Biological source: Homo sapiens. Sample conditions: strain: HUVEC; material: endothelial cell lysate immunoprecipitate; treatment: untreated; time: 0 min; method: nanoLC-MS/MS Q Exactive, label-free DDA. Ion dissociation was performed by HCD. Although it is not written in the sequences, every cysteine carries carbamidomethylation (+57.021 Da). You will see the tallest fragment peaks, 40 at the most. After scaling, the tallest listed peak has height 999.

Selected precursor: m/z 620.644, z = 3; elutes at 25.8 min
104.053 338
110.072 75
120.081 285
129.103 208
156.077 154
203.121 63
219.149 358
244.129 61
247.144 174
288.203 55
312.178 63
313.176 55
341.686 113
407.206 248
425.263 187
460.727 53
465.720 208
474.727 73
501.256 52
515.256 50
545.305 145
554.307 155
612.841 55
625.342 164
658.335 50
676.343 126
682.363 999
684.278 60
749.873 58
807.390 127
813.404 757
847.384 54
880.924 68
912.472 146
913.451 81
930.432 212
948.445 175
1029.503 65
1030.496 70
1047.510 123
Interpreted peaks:
104.05  immonium M
110.07  immonium H
120.08  immonium F
156.08  y1
219.15  a2
244.13  int(DK)
247.14  b2
312.18  y2
313.18  y5(2+)
341.69  y6(2+)
407.21  y7(2+)
425.26  y3
465.72  b9-H2O(2+)
474.73  b9(2+)
515.26  b10-H2O(2+)
554.31  y4
625.34  y5
682.36  y6
749.87  y14(2+)
807.39  y15(2+)
813.40  y7
880.92  y16(2+)
912.47  y8
930.43  b9-H2O
948.45  b9
1029.50  b10-H2O
1047.51  b10
Sequence: VFDKEGNGTVMGAEIRH
Confidence in the match: 0.70
Alternative assignments: VFDKEGNGTVMGAELRH (prob. 0.30)
Mass alone cannot separate the I and L versions.